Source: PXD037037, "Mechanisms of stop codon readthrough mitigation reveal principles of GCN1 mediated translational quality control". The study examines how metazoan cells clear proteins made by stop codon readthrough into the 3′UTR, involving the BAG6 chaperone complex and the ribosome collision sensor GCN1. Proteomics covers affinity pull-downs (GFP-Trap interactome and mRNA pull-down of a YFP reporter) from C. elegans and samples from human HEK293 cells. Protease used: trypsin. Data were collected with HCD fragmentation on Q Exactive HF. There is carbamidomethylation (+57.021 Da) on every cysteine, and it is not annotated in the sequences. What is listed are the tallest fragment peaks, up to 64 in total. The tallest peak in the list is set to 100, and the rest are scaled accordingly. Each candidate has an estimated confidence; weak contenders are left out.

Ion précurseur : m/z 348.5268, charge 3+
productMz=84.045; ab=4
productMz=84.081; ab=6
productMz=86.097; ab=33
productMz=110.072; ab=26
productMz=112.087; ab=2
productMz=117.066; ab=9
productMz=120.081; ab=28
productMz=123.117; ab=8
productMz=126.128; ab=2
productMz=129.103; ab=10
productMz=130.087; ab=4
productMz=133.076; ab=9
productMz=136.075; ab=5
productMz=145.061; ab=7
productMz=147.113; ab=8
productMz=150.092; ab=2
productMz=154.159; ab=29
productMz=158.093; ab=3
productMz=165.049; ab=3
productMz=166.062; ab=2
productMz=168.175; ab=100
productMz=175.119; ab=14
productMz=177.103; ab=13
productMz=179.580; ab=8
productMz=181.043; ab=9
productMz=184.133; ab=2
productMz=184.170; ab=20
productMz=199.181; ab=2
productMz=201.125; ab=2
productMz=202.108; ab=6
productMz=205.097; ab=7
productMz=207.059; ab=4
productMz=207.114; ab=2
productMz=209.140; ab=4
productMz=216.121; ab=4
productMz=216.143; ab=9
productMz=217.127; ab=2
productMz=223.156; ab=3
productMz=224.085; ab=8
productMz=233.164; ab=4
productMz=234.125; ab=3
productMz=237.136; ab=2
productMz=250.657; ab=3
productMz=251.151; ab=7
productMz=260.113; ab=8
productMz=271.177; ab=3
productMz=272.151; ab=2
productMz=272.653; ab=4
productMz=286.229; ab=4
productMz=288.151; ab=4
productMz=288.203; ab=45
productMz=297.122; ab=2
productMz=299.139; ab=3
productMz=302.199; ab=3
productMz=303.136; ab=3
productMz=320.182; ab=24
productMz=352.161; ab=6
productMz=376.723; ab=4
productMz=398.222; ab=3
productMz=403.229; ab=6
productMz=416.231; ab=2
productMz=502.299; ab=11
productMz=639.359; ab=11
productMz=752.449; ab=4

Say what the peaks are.
175.119 y1
288.203 y2
403.229 y3
502.299 y4
639.359 y5
320.182 y5++
376.723 y6++
145.061 b2
158.093 y1-NH3
271.177 y2-NH3
117.066 a2
352.161 int HVD
398.222 int FLH
86.097 Imm-L/I
110.072 Imm-H
112.087 Imm-R-NH3
120.081 Imm-F

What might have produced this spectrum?
SGFLHVDLR
Assignment confidence: 99%

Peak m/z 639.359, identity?
Ion y5 is the peak at m/z 639.359: the last 5 residues (HVDLR), charge 1+.